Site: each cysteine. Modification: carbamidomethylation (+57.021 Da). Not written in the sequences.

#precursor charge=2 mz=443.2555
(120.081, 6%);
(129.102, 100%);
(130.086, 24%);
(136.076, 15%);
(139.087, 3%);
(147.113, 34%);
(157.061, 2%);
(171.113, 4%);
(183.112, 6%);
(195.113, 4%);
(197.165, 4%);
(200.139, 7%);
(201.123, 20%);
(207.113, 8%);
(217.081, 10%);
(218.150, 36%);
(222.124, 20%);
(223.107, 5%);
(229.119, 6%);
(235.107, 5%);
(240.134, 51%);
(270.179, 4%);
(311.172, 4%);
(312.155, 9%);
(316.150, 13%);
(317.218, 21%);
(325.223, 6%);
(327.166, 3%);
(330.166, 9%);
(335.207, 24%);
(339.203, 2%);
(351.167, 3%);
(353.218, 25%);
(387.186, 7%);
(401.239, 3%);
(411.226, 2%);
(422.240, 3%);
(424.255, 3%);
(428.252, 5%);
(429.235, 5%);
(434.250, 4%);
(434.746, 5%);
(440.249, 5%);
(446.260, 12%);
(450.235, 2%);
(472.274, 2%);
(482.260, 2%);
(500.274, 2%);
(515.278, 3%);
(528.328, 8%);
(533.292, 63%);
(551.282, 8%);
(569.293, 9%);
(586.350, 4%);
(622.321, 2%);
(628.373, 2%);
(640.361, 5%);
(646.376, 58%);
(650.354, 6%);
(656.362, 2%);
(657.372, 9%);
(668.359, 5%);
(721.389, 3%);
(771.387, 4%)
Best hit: [-17.0265]-QKLSEVAK (0.99)
Modifications: cyclisation to pyroglutamate on the N-terminus
Molecular formula: C39H68N10O13
Calculated mass: 884.4967 Da
Share of listed intensity explained: 84%
Cleavages seen: 6 of 7
Observed mass: 884.496 Da
Stretches of unproven order: Q1-K2
Annotation: {"129.102": "y1-H2O", "130.086": "y1-NH3", "147.113": "y1", "171.113": "internal VA", "200.139": "y2-H2O", "201.123": "y2-NH3", "217.081": "internal SE", "218.150": "y2", "222.124": "b2-H2O", "223.107": "b2-NH3", "229.119": "internal EV", "240.134": "b2", "312.155": "internal LSE-H2O", "316.150": "internal SEV", "317.218": "y3", "325.223": "a3", "330.166": "internal LSE", "335.207": "b3-H2O", "353.218": "b3", "387.186": "internal SEVA", "422.240": "b4-H2O", "428.252": "y4-H2O", "429.235": "y4-NH3", "434.250": "precursor-H2O++", "434.746": "precursor-NH3++", "440.249": "b4", "446.260": "y4", "515.278": "y5-H2O", "533.292": "y5", "551.282": "b5-H2O", "569.293": "b5", "640.361": "a6", "646.376": "y6", "650.354": "b6-H2O", "668.359": "b6", "721.389": "b7-H2O"}

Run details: The material is from Homo sapiens. Fragmented by HCD.